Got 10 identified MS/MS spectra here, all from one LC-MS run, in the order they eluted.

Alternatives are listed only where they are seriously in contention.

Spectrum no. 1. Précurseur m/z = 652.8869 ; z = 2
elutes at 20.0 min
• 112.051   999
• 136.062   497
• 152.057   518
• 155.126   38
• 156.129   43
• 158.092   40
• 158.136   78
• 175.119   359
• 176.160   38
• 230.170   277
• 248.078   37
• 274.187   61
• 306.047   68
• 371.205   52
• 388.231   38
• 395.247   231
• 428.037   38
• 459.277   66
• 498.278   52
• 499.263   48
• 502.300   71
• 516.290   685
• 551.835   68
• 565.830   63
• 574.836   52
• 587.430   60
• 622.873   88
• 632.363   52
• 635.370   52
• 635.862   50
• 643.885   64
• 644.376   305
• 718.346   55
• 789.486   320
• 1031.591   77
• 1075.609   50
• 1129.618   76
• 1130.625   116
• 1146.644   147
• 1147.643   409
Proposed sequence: [+229.1629]-K[+229.1629]SDQNVR - strong, 90%
PTMs: a TMT 6/10/11-plex tag on the N-terminus and a TMT 6/10/11-plex tag on K1 | Precursor error: -1.6 ppm | Explained intensity: 41%
Peak annotations:
  175.119 y_1
  274.187 y_2
  388.231 y_3
  516.290 y_4
  718.346 y_6
  587.430 b_1
  789.486 b_3
  459.277 b_4++
  1031.591 b_5
  565.830 b_6++
  158.092 y_1-NH3
  371.205 y_3-NH3
  498.278 y_4-H2O
  499.263 y_4-NH3
  643.885 parent-H2O++
  644.376 parent-NH3++
  230.170 whole tag

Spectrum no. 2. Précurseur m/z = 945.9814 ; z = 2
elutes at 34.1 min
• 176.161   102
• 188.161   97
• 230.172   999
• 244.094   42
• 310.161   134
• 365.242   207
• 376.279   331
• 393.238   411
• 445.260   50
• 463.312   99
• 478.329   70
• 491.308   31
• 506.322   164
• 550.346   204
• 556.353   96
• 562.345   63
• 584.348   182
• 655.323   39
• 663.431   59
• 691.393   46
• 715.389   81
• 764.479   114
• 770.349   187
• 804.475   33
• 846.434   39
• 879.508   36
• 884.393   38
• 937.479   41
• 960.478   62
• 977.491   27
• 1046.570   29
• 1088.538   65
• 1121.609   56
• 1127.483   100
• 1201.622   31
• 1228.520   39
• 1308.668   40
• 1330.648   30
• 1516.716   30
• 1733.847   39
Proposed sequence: [+229.1629]-YIC[+45.9877]DNQDTISSK[+229.1629] - strong, 90%
Peak annotations:
  376.279 y_1
  463.312 y_2
  550.346 y_3
  663.431 y_4
  764.479 y_5
  879.508 y_6
  1121.609 y_8
  393.238 b_1
  506.322 b_2
  655.323 b_3
  770.349 b_4
  884.393 b_5
  1127.483 b_7
  1228.520 b_8
  365.242 a_1
  478.329 a_2
  244.094 internal-QD
  230.172 whole tag

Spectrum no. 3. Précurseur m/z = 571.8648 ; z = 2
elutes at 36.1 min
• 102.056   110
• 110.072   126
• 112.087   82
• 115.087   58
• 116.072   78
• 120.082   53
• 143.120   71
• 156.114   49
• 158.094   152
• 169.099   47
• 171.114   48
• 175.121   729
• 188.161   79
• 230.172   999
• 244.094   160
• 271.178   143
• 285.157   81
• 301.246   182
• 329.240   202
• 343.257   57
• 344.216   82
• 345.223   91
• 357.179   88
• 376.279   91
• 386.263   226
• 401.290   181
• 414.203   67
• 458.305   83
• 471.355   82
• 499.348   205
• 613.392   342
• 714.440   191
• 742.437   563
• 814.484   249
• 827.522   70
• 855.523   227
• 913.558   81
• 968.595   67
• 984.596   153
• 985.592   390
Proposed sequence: [+229.1629]-VGINELLR - very strong, 99%
PTMs: a TMT 6/10/11-plex tag on the N-terminus | Precursor error: +11.2 ppm | Explained intensity: 77%
Peak annotations:
  175.121 y_1
  401.290 y_3
  814.484 y_7
  329.240 b_1
  386.263 b_2
  499.348 b_3
  613.392 b_4
  742.437 b_5
  855.523 b_6
  158.094 y_1-NH3
  271.178 y_2-NH3
  301.246 a_1
  471.355 a_3
  714.440 a_5
  827.522 a_6
  143.120 internal-GI-CO
  171.114 internal-GI
  244.094 internal-NE
  285.157 internal-GIN
  357.179 internal-INE
  414.203 internal-GINE
  102.056 imm E
  112.087 imm R-NH3
  230.172 whole tag

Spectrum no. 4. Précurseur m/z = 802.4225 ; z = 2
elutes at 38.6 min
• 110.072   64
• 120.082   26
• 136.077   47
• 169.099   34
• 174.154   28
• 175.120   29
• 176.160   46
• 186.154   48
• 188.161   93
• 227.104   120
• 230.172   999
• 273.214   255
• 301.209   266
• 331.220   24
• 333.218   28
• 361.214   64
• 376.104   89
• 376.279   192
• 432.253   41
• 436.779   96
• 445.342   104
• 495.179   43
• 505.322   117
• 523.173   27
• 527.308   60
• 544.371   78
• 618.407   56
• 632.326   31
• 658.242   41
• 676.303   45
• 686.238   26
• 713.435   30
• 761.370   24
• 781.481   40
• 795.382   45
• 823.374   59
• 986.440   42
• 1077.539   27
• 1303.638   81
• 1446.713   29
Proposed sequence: [+229.1629]-APEC[+45.9877]FYIEK[+229.1629] - strong, 90%
Peak annotations:
  376.279 y_1
  505.322 y_2
  618.407 y_3
  1077.539 y_6
  1303.638 y_8
  301.209 b_1
  527.308 b_3
  676.303 b_4
  823.374 b_5
  986.440 b_6
  273.214 a_1
  795.382 a_5
  376.104 internal-PEC[+45.9877]
  523.173 internal-PEC[+45.9877]F
  686.238 internal-PEC[+45.9877]FY
  120.082 imm F
  136.077 imm Y
  230.172 whole tag

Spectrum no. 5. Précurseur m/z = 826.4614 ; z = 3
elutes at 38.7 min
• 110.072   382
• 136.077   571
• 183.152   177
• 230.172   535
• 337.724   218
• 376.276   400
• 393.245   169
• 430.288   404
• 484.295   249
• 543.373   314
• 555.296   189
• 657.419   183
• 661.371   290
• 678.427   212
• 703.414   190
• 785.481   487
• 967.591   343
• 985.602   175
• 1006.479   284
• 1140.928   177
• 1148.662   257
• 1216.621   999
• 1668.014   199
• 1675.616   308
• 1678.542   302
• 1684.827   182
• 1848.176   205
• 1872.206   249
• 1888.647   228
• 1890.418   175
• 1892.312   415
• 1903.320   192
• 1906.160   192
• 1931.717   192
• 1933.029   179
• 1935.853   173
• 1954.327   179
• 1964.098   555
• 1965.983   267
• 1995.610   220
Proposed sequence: [+229.1629]-TVINQVTYLPISSEVTDVNR - strong, 90%
PTMs: a TMT 6/10/11-plex tag on the N-terminus | Precursor error: +10.0 ppm | Explained intensity: 39%
Peak annotations:
  1006.479 y_9
  1216.621 y_11
  430.288 b_2
  543.373 b_3
  657.419 b_4
  785.481 b_5
  985.602 b_7
  1148.662 b_8
  967.591 b_7-H2O
  136.077 imm Y
  230.172 whole tag

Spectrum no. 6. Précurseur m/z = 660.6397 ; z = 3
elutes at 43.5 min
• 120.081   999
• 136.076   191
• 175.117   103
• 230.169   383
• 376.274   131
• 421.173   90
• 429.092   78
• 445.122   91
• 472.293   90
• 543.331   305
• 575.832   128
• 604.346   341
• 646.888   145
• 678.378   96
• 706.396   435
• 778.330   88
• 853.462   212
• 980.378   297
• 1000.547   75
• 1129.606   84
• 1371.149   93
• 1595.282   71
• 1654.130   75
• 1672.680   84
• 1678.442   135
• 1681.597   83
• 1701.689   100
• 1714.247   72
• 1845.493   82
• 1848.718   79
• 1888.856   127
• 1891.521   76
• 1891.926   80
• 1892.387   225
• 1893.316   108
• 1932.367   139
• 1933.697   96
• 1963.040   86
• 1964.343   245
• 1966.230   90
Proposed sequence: [+229.1629]-EIAYFFSDDEIC[+45.9877]PR - strong, 90%
Peak annotations:
  175.117 y_1
  421.173 y_3
  778.330 y_6
  980.378 y_8
  472.293 b_2
  543.331 b_3
  706.396 b_4
  853.462 b_5
  1000.547 b_6
  120.081 imm F
  136.076 imm Y
  230.169 whole tag

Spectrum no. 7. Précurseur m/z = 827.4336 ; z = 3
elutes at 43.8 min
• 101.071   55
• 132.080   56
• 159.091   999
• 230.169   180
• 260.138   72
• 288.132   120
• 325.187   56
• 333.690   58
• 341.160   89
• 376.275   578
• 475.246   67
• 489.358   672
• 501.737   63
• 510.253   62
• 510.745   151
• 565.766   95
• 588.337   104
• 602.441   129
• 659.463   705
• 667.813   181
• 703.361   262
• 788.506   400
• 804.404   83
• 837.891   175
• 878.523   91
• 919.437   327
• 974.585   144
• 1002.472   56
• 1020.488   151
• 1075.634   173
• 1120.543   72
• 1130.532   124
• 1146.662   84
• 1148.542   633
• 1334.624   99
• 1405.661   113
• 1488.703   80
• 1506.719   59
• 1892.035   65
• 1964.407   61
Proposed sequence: [+229.1629]-MNIDTDTQWATWEGILK[+229.1629] - strong, 90%
PTMs: a TMT 6/10/11-plex tag on the N-terminus and a TMT 6/10/11-plex tag on K17 | Precursor error: -1.3 ppm | Explained intensity: 84%
Peak annotations:
  376.275 y_1
  489.358 y_2
  602.441 y_3
  659.463 y_4
  788.506 y_5
  974.585 y_6
  1075.634 y_7
  1146.662 y_8
  475.246 b_2
  588.337 b_3
  703.361 b_4
  804.404 b_5
  919.437 b_6
  1020.488 b_7
  1148.542 b_8
  1334.624 b_9
  1405.661 b_10
  1506.719 b_11
  1002.472 b_7-H2O
  1130.532 b_8-H2O
  1488.703 b_11-H2O
  1120.543 a_8
  260.138 internal-TW-CO
  288.132 internal-TW
  101.071 imm Q
  159.091 imm W
  230.169 whole tag

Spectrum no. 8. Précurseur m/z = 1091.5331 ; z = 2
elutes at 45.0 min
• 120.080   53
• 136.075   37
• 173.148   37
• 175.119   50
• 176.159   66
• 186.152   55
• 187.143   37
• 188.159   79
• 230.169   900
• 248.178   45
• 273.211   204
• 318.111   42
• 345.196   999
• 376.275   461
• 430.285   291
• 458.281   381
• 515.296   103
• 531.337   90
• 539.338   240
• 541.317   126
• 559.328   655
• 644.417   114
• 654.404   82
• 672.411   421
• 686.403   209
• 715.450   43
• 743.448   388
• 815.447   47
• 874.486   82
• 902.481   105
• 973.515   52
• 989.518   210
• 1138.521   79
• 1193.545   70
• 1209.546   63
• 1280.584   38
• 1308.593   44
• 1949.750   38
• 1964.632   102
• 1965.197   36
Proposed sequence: [+229.1629]-DITLAMDC[+45.9877]AASEFYK[+229.1629] - strong, 90%
Peak annotations:
  376.275 y_1
  539.338 y_2
  686.403 y_3
  815.447 y_4
  902.481 y_5
  973.515 y_6
  1193.545 y_8
  345.196 b_1
  458.281 b_2
  559.328 b_3
  672.411 b_4
  743.448 b_5
  874.486 b_6
  989.518 b_7
  1138.521 b_8
  1209.546 b_9
  1280.584 b_10
  541.317 b_3-H2O
  654.404 b_4-H2O
  430.285 a_2
  531.337 a_3
  644.417 a_4
  715.450 a_5
  318.111 internal-AMD
  120.080 imm F
  136.075 imm Y
  230.169 whole tag

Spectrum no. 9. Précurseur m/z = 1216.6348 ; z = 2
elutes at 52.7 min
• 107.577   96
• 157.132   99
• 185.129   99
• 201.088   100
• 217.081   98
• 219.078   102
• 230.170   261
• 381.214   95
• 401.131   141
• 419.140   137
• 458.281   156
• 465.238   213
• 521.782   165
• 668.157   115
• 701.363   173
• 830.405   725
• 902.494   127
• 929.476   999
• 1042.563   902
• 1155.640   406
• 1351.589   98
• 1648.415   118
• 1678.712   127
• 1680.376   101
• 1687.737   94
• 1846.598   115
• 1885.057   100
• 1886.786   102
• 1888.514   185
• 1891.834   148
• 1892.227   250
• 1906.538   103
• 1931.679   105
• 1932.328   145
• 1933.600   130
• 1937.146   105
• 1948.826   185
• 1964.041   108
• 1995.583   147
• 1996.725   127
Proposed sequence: [+229.1629]-IDNEEVLIMSESDILAIVEA - strong, 90%
PTMs: a TMT 6/10/11-plex tag on the N-terminus | Precursor error: -2.3 ppm | Explained intensity: 55%
Peak annotations:
  458.281 b_2
  701.363 b_4
  830.405 b_5
  929.476 b_6
  1042.563 b_7
  1155.640 b_8
  201.088 y_2-H2O
  157.132 internal-LA-CO
  185.129 internal-LA
  217.081 internal-SE
  219.078 internal-MS
  419.140 internal-SESD
  230.170 whole tag

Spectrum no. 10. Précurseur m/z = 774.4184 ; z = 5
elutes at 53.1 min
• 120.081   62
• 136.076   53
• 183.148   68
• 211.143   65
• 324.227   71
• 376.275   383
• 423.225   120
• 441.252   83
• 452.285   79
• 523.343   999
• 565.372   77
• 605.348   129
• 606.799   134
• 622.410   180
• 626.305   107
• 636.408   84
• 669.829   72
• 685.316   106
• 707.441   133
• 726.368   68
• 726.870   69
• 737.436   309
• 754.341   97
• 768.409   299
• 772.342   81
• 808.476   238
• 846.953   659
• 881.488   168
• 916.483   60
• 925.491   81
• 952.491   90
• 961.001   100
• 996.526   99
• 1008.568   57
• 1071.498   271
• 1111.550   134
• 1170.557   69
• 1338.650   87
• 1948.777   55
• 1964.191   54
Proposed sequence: [+229.1629]-LFDYLDDTGSLPILGAIAAPPIDFDSLADVFK[+229.1629] - strong, 90%
PTMs: a TMT 6/10/11-plex tag on the N-terminus and a TMT 6/10/11-plex tag on K32 | Precursor error: -2.2 ppm | Explained intensity: 70%
Peak annotations:
  376.275 y_1
  523.343 y_2
  622.410 y_3
  737.436 y_4
  808.476 y_5
  846.953 y_13++
  605.348 b_3
  768.409 b_4
  881.488 b_5
  996.526 b_6
  1111.550 b_7
  183.148 internal-LP-CO
  211.143 internal-LP
  324.227 internal-LPI
  423.225 internal-PPID
  452.285 internal-PILGA
  565.372 internal-PILGAI
  685.316 internal-PPIDFD
  120.081 imm F
  136.076 imm Y

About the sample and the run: The digestion used trypsin. Dissociation method: HCD.